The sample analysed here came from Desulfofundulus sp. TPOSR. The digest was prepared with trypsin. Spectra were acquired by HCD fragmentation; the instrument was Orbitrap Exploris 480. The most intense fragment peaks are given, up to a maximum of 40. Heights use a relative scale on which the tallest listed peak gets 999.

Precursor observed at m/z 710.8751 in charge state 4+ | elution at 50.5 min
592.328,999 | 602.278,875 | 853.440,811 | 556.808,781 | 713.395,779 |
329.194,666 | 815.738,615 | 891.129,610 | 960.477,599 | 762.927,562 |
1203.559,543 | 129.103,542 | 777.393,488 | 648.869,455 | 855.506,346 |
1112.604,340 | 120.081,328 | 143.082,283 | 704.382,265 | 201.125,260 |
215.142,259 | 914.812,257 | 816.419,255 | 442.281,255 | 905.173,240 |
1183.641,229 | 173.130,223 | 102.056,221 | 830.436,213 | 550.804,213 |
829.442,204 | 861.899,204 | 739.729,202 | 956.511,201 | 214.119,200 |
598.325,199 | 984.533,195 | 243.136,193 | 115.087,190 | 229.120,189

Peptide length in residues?
The peptide has 27 residues.

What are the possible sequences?
#1 AAAAFRDAWNELVEIAGAEGDIKLPGR - near certain, 99%

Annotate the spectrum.
329.194 y3 | 442.281 y4 | 855.506 y8 | 1112.604 y11 | 556.808 y11²⁺ | 1183.641 y12 | 592.328 y12²⁺ | 648.869 y13²⁺ | 713.395 y14²⁺ | 762.927 y15²⁺ | 143.082 b2 | 214.119 b3 | 960.477 b9 | 1203.559 b11 | 602.278 b11²⁺ | 704.382 y14-H2O²⁺ | 115.087 a2 | 201.125 int. VE-CO | 215.142 int. EL-CO | 229.120 int. VE | 243.136 int. EL | 102.056 E immonium | 120.081 F immonium

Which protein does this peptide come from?
Nuclease SbcCD subunit C (GFC01_08195, A0A6N7IQG0, Desulfofundulus thermobenzoicus), residues 220 to 246.